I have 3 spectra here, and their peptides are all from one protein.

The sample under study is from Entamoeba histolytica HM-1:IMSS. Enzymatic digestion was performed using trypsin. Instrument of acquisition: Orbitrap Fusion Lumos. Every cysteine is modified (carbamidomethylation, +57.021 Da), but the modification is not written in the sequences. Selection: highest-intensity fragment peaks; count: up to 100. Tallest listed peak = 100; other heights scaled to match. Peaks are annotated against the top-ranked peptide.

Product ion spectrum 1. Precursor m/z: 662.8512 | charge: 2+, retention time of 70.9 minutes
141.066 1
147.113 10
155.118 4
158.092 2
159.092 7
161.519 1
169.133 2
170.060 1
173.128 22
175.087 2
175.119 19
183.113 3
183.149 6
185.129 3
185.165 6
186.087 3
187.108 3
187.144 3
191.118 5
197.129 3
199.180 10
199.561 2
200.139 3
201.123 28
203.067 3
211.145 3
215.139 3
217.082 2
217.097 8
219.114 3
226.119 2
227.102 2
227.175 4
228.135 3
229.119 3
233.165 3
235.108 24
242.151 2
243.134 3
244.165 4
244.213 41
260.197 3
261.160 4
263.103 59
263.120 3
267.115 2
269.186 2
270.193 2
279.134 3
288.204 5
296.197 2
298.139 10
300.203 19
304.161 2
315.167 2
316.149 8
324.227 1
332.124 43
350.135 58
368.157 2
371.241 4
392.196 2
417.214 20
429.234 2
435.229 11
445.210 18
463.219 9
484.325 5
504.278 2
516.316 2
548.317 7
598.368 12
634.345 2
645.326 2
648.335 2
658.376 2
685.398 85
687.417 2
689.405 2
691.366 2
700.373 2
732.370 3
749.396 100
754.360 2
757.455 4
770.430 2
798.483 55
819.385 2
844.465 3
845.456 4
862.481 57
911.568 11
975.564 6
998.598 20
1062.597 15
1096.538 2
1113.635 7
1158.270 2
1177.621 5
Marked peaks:
175.119 y1 +R
288.204 y2 +I
548.317 y4 +IM[Oxidation]
749.396 y6 +SN
862.481 y7 +I
975.564 y8 +L
1062.597 y9 +S
1177.621 y10 +D
263.103 b2 +FD
350.135 b3 +S
463.219 b4 +L
158.092 y1-NH3
270.193 y2-H2O
371.241 y3-CH4SO
484.325 y4-CH4SO
598.368 y5-CH4SO
685.398 y6-CH4SO
732.370 y6-NH3
798.483 y7-CH4SO
844.465 y7-H2O
845.456 y7-NH3
911.568 y8-CH4SO
998.598 y9-CH4SO
332.124 b3-H2O
445.210 b4-H2O
645.326 b6-H2O
235.108 a2
173.128 SL-CO internal
183.113 SL-H2O internal
199.180 LI-CO internal
200.139 NI-CO internal
201.123 SL internal
203.067 DS internal
227.175 LI internal
228.135 NI internal
298.139 DSL-H2O internal
315.167 ISN internal
316.149 DSL internal
429.234 DSLI internal
Sequence: FDSLISNIM[Oxidation]IR
Probability correct: 0.99
Not ruled out: nothing close

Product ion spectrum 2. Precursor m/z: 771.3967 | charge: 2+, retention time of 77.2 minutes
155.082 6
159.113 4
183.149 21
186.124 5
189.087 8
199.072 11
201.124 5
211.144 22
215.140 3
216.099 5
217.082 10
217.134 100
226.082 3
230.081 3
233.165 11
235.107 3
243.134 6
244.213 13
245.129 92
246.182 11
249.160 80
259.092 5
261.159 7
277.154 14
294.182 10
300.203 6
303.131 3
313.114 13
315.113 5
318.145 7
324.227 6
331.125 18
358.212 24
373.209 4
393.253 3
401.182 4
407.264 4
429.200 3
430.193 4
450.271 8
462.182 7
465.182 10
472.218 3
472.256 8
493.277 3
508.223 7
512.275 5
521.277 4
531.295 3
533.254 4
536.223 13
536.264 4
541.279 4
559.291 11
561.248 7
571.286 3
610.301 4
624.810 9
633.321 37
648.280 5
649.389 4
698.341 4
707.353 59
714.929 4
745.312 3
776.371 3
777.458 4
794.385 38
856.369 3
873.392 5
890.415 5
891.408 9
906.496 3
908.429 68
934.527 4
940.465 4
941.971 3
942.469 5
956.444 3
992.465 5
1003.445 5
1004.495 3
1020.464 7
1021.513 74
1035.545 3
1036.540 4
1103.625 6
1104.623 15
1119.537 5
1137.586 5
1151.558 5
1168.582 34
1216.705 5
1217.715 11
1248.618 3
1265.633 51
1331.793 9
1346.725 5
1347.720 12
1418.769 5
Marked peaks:
246.182 y2 +VK
393.253 y3 +F
450.271 y4 +G
610.301 y5 +C
707.353 y6 +P
794.385 y7 +S
908.429 y8 +N
1021.513 y9 +L
1168.582 y10 +F
1265.633 y11 +P
633.321 y11++
277.154 b2 +YI
521.277 b4 +PF
776.371 y7-H2O
890.415 y8-H2O
891.408 y8-NH3
1004.495 y9-NH3
1151.558 y10-NH3
1248.618 y11-NH3
624.810 y11-NH3++
249.160 a2
493.277 a4
183.149 IP-CO internal
211.144 IP internal
217.134 PF-CO internal
233.165 FL-CO internal
245.129 PF internal
261.159 FL internal
315.113 PCG internal
358.212 IPF internal
462.182 PCGF internal
472.256 PFLN internal
559.291 PFLNS internal
561.248 PCGFV internal
Sequence: YIPFLNSPCGFVK
Probability correct: 0.99
Not ruled out: nothing close
Likely co-fragmented peptide: DTNVPGYM[Oxidation]APLTEEQLEIFK, 3+, precursor 771.04. Ions: b2 217.082, y2 294.182, b3 331.125, y3 407.264, b4 430.193, y5 649.389, y7 906.496, y11 1346.725

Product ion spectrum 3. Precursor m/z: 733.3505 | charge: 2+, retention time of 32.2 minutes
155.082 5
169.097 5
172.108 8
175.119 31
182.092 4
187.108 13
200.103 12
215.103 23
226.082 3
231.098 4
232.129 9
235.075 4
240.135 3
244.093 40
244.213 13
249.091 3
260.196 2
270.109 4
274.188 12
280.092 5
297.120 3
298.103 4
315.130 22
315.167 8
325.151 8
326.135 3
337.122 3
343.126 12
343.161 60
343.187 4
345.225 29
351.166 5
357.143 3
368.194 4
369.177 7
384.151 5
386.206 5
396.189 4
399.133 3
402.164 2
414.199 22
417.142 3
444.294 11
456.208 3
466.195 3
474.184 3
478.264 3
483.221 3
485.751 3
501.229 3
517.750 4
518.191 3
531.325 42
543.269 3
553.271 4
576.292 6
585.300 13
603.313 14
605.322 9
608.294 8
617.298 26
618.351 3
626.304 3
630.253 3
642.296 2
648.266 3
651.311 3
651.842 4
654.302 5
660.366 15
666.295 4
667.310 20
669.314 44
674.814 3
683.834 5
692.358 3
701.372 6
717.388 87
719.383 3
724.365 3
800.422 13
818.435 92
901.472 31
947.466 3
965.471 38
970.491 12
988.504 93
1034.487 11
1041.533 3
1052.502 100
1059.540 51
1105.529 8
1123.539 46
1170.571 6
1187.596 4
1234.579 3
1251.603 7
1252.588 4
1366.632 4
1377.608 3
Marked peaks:
175.119 y1 +R
274.188 y2 +V
345.225 y3 +A
444.294 y4 +V
531.325 y5 +S
660.366 y6 +E
717.388 y7 +G
818.435 y8 +T
965.471 y9 +M[Oxidation]
1052.502 y10 +S
1123.539 y11 +A
1251.603 y12 +Q
626.304 y12++
1366.632 y13 +D
215.103 b2 +VD
343.161 b3 +Q
414.199 b4 +A
501.229 b5 +S
648.266 b6 +M[Oxidation]
800.422 y8-H2O
901.472 y9-CH4SO
947.466 y9-H2O
988.504 y10-CH4SO
1034.487 y10-H2O
517.750 y10-H2O++
1059.540 y11-CH4SO
1105.529 y11-H2O
553.271 y11-H2O++
1187.596 y12-CH4SO
1234.579 y12-NH3
617.298 y12-H2O++
674.814 y13-H2O++
325.151 b3-H2O
326.135 b3-NH3
396.189 b4-H2O
483.221 b5-H2O
630.253 b6-H2O
187.108 a2
315.167 a3
386.206 a4
172.108 QA-CO internal
200.103 QA internal
235.075 SM[Oxidation] internal
244.093 DQ internal
249.091 M[Oxidation]T internal
315.130 DQA internal
402.164 DQAS internal
Sequence: VDQASM[Oxidation]TGESVAVR
Probability correct: 0.99
Not ruled out: nothing close

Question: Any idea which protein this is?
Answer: Calcium-transporting ATPase (EHI_054830, C4M2K1).

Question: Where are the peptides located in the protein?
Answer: VDQASMTGESVAVR (226-239), FDSLISNIMIR (857-867), YIPFLNSPCGFVK (889-901).

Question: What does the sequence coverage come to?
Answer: Coverage = 38/1087 residues = 3%.